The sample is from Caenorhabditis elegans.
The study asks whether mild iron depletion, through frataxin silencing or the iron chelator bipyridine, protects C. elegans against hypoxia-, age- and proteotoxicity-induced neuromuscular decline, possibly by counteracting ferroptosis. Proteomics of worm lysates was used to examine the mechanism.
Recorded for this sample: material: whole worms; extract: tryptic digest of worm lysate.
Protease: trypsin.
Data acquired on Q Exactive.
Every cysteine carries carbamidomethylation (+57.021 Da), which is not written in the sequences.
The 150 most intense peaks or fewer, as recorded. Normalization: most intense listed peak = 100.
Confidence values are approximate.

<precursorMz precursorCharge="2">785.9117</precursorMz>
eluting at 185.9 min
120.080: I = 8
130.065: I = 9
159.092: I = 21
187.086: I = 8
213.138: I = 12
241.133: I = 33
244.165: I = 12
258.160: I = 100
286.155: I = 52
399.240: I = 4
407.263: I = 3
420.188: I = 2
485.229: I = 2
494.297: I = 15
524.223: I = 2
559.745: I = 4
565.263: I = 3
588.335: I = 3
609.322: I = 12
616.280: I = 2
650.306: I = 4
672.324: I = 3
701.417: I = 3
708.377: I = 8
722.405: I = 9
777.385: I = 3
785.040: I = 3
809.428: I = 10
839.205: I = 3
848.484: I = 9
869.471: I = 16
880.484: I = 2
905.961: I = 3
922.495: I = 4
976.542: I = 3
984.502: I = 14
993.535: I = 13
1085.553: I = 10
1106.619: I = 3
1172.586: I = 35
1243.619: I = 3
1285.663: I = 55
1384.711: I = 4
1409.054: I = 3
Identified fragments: y3 407.26 | y4 494.30 | y5 609.32 | y6 722.41 | y7 869.47 | y8 984.50 | y9 1085.55 | y10 1172.59 | y11 1285.66 | y12 1384.71 | b2 286.16 | b3 399.24 | a2 258.16 | precursor-NH3(2+) 777.39 | F immonium 120.08 | W immonium 159.09
Shortlist:
1) WVLSTDFIDSFIK - 99%
Modifications: none; Chemical formula: C76H111N15O21; Theoretical neutral mass: 1569.8079 Da; Precursor mass error: +0.6 ppm; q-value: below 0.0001; Taxon: Caenorhabditis elegans; Observed mass: 1569.809 Da; Stretches of unproven order: F11-K13